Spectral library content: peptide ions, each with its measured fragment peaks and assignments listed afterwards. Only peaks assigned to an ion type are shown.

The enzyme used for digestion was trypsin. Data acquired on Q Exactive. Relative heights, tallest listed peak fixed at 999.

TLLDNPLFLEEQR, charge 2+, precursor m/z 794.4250
120.081	190	imm F
175.119	167	y1
183.149	172	PL-CO internal
187.144	999	a2
197.129	82	b2-H2O
201.123	102	LD-CO internal
211.144	132	PL internal
215.139	618	b2
229.118	135	LD internal
243.132	72	LE internal
286.149	68	y2-NH3
325.189	75	NPL internal
343.162	87	LDN internal
358.213	135	PLF internal
432.220	160	y3
561.263	213	y4
674.346	331	y5
821.415	432	y6
934.499	152	y7
1031.551	743	y8
1145.596	230	y9
1260.618	197	y10
1373.713	111	y11
Match confidence: confident

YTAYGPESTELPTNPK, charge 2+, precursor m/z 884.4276
129.102	220	y1-H2O
136.076	671	imm Y
227.102	227	PE internal
237.123	292	a2
244.165	495	y2
247.107	993	b2-H2O
265.117	220	b2
318.144	777	b3-H2O
336.157	210	b3
539.276	201	y5-NH3
556.310	999	y5
606.807	178	y11^2
798.431	186	y7
986.509	303	y9
1212.590	230	y11
1269.632	258	y12
Match confidence: confident

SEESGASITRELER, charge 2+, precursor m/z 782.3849
157.108	40	y1-H2O
158.092	84	y1-NH3
175.119	999	y1
189.087	418	a2
199.072	93	b2-H2O
215.139	48	IT internal
216.098	49	SGA internal
217.082	662	b2
241.082	44	EE-H2O internal
243.133	55	EL internal
259.092	56	EE internal
304.162	75	y2
328.114	86	b3-H2O
346.124	170	b3
417.246	243	y3
502.281	64	y8^2
546.290	111	y4
566.309	47	y10^2
609.826	469	y11^2
665.341	77	y12-H2O^2
665.837	79	y12-NH3^2
674.347	388	y12^2
685.363	70	y5-NH3
773.379	309	prec-H2O^2
786.408	262	y6-NH3
899.495	119	y7-NH3
986.528	278	y8-NH3
1018.479	58	b10
1057.568	94	y9-NH3
1114.585	169	y10-NH3
1119.527	82	a11
1147.532	85	b11
1201.620	179	y11-NH3
1260.601	54	b12
1330.664	76	y12-NH3
1361.653	150	a13
1389.649	214	b13
Match confidence: confident

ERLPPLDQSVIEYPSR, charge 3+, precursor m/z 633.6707
136.076	424	imm Y
175.119	275	y1
183.150	106	LP-CO internal
185.092	74	PS internal
211.144	63	LP internal
215.139	146	IE-CO internal
243.134	204	IE internal
244.093	132	DQ internal
245.125	63	y2-NH3
248.648	206	b4^2
269.124	130	b2-NH3
286.151	216	b2
293.114	159	EY internal
297.173	65	b5^2
326.171	120	PLD internal
342.175	366	y3-NH3
359.203	410	y3
371.240	77	a3
381.225	105	b3-H2O
399.235	430	b3
423.224	161	PPLD internal
478.276	63	b4-H2O
496.289	135	b4
505.238	124	y4-NH3
509.772	114	b9-H2O^2
522.267	999	y4
651.309	701	y5
678.429	223	a6
706.425	415	b6
764.393	995	y6
821.451	657	b7
863.463	266	y7
949.517	81	b8
950.497	269	y8
1008.550	93	a9
1018.532	334	b9-H2O
1036.542	140	b9
1107.610	122	a10
1135.603	82	b10
Match confidence: confident